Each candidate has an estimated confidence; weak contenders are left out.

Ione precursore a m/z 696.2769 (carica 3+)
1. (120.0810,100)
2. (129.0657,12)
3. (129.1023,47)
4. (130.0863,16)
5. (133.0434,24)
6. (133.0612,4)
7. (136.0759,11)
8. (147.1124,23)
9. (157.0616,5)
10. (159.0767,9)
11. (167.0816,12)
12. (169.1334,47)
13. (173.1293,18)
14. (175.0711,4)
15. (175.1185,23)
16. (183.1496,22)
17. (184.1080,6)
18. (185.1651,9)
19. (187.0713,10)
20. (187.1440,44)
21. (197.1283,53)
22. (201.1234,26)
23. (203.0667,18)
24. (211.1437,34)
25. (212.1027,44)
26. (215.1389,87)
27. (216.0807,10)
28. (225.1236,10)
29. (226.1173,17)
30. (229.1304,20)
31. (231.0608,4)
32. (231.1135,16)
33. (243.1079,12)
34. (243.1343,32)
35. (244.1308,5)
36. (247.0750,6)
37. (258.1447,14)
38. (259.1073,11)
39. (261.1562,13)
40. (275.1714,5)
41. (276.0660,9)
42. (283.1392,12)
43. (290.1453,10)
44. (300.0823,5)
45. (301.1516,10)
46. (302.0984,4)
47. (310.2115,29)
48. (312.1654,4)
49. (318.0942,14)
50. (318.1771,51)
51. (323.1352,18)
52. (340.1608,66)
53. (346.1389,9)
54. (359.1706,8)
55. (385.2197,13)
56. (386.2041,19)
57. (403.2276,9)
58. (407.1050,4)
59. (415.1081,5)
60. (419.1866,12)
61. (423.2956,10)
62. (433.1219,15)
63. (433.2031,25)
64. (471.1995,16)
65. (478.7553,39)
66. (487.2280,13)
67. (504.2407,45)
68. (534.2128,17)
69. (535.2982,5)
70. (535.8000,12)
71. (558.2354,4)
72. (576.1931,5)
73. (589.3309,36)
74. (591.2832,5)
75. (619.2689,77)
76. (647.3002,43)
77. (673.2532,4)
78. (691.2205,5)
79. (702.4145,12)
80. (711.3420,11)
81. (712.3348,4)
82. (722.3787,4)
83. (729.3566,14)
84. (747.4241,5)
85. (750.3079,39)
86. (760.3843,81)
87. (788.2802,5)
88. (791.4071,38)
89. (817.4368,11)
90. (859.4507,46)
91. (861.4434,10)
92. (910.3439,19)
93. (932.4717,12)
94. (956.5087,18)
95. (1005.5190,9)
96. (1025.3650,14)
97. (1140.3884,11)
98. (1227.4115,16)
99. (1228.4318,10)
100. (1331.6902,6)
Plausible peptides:
1. EIFPNQMSDDC(+57.02)MDADGNK, probability 0.99
Modified residues: carbamidomethylation on C11 | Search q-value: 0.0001 | Protein: Beta-microseminoprotein (Msmb, O08540) | Precursor neutral mass: 2085.809 Da | Residues the ladder does not order: E1-I2, F3-Q6
Ions assigned:
  147.1124 y1 +K
  261.1562 y2 +N
  318.1771 y3 +G
  433.2031 y4 +D
  504.2407 y5 +A
  619.2689 y6 +D
  750.3079 y7 +M
  910.3439 y8 +C(+57.02)
  1025.3650 y9 +D
  1140.3884 y10 +D
  1227.4115 y11 +S
  243.1343 b2 +EI
  729.3566 b6
  129.1023 y1-H2O
  130.0863 y1-NH3
  244.1308 y2-NH3
  301.1516 y3-NH3
  225.1236 b2-H2O
  711.3420 b6-H2O
  712.3348 b6-NH3
  215.1389 a2
  300.0823 int SDD-H2O
  302.0984 int DAD
  318.0942 int SDD
  340.1608 int PNQ
  359.1706 int FPN
  407.1050 int DC(+57.02)M
  471.1995 int PNQM
  487.2280 int FPNQ
  558.2354 int PNQMS
  120.0810 imm F
  133.0434 imm C(cam)

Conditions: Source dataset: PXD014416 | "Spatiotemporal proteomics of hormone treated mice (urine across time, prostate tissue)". The material is from Mus musculus. Sample details: material: prostate; treatment: untreated; time: 8 weeks. Enzyme: trypsin. Acquisition details: instrument Q Exactive, fragmentation HCD.